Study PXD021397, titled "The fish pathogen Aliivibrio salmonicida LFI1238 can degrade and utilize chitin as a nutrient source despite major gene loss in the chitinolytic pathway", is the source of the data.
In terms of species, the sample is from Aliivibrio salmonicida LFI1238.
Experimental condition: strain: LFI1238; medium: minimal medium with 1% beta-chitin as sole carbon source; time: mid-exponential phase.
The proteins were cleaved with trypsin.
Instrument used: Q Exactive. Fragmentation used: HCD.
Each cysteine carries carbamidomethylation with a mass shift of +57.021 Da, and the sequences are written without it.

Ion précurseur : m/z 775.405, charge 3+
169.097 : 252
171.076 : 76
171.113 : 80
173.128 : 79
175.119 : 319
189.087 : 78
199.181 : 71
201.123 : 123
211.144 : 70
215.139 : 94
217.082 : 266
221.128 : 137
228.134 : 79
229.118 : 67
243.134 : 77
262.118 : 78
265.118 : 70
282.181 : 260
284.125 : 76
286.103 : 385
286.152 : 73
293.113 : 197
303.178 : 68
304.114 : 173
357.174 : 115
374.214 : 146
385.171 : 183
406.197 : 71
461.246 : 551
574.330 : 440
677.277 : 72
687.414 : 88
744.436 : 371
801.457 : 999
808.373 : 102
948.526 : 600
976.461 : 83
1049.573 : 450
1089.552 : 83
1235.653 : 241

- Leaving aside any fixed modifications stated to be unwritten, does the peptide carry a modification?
  No.

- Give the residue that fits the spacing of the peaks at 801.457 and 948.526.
  The gap is 147.069, which matches phenylalanine (F), residue mass 147.068.

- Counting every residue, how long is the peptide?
  21 residues.

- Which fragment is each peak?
  y1 +R at 175.119, y2 +Q at 303.178, y3 +A at 374.214, y4 +S at 461.246, y5 +I at 574.330, y6 +L at 687.414, y7 +G at 744.436, y8 +G at 801.457, y9 +F at 948.526, y10 +T at 1049.573, y11 +W at 1235.653, b2 +TD at 217.082, b3 +S at 304.114, b7 at 808.373, b9 +PA at 976.461, b10 +I at 1089.552, y2-NH3 at 286.152, b3-H2O at 286.103, b4-H2O at 385.171, b6-H2O at 677.277, a2 at 189.087, int. PA at 169.097, int. GL at 171.113, int. IS-CO at 173.128, int. IS at 201.123, int. LP at 211.144, int. EL-CO at 215.139, int. GGL at 228.134, int. EL at 243.134, int. FGG at 262.118, int. YE-CO at 265.118, int. LPA at 282.181, int. YE at 293.113, int. YEL at 406.197

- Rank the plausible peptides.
  TDSVYELPAIWTFGGLISAQR (99%)

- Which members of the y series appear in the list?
  y1, y2, y3, y4, y5, y6, y7, y8, y9, y10 and y11.